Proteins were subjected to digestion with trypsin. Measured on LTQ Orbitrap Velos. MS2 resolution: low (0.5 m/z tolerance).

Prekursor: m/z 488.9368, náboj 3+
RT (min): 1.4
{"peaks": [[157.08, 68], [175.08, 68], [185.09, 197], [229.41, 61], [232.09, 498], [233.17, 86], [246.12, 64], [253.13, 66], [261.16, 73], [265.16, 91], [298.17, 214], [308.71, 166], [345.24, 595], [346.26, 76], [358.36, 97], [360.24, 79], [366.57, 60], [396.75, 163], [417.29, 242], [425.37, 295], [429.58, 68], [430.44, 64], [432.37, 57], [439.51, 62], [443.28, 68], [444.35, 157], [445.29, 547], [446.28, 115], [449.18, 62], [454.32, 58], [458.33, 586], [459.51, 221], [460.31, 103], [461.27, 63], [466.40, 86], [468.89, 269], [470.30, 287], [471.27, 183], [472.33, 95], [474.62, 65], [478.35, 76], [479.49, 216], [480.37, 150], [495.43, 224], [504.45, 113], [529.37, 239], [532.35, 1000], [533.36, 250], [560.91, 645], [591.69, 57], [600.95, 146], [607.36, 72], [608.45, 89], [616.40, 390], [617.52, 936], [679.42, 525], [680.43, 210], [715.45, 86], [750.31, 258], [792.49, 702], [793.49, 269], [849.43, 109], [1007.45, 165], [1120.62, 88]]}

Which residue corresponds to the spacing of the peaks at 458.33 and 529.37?
The difference is 71.04, which corresponds to alanine (A), residue mass 71.04.

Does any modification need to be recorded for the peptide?
Yes, the peptide carries methylation on E7.

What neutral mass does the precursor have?
Neutral mass = 3 × (m/z − 1.00728) = 1463.789 Da.

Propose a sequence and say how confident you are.
YTLAGTE[+14.0157]VSALLGR, 90%

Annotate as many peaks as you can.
{"y1-H2O": 157.08, "y1": 175.08, "y2": 232.09, "b2": 265.16, "y6 2+": 308.71, "y3": 345.24, "y7 2+": 358.36, "b3-H2O": 360.24, "b8 2+": 425.37, "b4": 449.18, "y4": 458.33, "y4 isotope": 459.51, "b9 2+": 468.89, "a5": 478.35, "b10-H2O 2+": 495.43, "b10 2+": 504.45, "y5": 529.37, "b11 2+": 560.91, "y12 2+": 600.95, "b6": 607.36, "b12-H2O 2+": 608.45, "y6": 616.40, "b12 2+": 617.52, "y7": 715.45, "b7": 750.31, "b8": 849.43, "b10": 1007.45, "b11": 1120.62}

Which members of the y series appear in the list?
y1, y2, y3, y4, y5, y6, y7 and y12.

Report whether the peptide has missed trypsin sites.
There are none.

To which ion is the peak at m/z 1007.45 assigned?
m/z 1007.45 is assigned as b10, that is, the first 10 residues (YTLAGTEVSA), charge 1+.